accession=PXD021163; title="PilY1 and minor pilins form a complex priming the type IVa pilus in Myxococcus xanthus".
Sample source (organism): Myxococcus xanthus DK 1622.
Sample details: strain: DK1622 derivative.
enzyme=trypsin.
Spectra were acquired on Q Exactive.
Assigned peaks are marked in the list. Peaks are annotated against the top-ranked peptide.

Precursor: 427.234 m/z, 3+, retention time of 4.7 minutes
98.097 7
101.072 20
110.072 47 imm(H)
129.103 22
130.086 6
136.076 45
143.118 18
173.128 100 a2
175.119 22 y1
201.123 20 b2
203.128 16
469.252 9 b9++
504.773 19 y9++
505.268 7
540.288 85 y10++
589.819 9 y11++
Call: TVAAHTAERPAR
Posterior probability: 0.90
Monoisotopic mass: 1278.6793 Da
Explained intensity: 69%
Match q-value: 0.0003
Species: Myxococcus xanthus
Neutral mass: 1278.680 Da